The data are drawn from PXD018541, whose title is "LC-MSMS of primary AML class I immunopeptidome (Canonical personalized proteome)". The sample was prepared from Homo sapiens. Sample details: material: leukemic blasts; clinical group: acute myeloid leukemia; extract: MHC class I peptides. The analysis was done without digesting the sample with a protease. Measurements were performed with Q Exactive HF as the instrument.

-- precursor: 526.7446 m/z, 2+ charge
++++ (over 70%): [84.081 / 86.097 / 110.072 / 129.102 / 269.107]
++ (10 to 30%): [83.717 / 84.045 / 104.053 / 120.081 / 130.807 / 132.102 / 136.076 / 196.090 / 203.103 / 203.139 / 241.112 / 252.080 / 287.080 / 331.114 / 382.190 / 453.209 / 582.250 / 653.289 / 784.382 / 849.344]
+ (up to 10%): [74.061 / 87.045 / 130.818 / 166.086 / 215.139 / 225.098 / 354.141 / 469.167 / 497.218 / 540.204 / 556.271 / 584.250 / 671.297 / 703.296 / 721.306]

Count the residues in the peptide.
The peptide has 9 residues.

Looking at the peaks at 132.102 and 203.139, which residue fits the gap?
With a residue mass of 71.037, alanine (A) matches the gap of 71.037.

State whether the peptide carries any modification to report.
No.

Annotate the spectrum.
132.10 y1, 203.14 y2, 556.27 y5, 671.30 y6, 784.38 y7, 269.11 b2, 382.19 b3, 497.22 b4, 584.25 b5, 721.31 b6, 653.29 y6-H2O, 703.30 b6-H2O, 241.11 a2, 225.10 internal-SH, 354.14 internal-SHE, 453.21 internal-HIDS, 469.17 internal-DSHE, 84.05 immonium E-H2O, 86.10 immonium L/I, 104.05 immonium M, 110.07 immonium H

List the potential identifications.
#1 MHIDSHEAL	99%

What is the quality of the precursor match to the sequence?
Error in ppm: -1.0 (calculated m/z 526.7451).

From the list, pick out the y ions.
y1, y2, y5, y6 and y7.